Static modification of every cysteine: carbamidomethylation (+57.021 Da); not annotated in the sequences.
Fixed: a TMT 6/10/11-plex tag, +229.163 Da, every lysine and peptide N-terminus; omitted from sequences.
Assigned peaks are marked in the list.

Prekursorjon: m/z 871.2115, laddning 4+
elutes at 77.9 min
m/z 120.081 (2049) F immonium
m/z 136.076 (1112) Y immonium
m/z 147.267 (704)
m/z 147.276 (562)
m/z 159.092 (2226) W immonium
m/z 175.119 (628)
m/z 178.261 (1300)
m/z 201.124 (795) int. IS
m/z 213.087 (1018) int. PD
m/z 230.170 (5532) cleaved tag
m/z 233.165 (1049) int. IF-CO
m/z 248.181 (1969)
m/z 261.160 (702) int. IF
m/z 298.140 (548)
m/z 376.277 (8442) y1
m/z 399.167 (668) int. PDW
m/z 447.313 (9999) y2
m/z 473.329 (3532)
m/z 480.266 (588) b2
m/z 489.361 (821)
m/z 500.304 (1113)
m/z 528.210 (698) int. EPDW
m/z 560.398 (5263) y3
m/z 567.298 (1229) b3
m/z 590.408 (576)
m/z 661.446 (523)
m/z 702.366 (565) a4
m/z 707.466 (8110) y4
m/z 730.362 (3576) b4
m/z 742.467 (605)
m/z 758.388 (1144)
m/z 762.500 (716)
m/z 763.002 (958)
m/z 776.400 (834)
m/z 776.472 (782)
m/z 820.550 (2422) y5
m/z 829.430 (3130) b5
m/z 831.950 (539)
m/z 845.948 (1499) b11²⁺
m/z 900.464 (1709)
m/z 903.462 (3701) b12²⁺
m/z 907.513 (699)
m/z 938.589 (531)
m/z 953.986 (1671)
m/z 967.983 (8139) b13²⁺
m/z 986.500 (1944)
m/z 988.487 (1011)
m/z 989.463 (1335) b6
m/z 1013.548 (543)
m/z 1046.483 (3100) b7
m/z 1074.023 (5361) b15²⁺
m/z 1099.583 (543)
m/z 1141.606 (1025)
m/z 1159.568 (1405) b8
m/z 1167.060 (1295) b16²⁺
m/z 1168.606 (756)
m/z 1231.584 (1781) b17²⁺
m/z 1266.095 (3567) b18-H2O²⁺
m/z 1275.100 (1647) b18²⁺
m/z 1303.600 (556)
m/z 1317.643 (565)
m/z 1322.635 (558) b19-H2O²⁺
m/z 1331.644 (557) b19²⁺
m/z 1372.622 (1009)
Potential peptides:
* SYSYVCGISSKDEPDWESLIFLAK	99%
PTMs: only the fixed ones; Elemental formula: C151[13C]12H248N31[15N]3O47S; Precursor error: +2.1 ppm; Bonds covered: 19 of 23; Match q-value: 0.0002; Residues the ladder does not order: S1-Y2, S9-K11, P14-D15

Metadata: Sample source (organism): Cricetulus griseus. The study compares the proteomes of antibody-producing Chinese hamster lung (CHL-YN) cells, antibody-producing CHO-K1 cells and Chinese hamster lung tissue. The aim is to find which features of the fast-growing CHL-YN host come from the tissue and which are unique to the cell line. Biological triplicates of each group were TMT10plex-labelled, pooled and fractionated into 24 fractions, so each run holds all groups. Peptides were produced with trypsin as the protease. Run on Orbitrap Fusion Lumos, fragmented with HCD.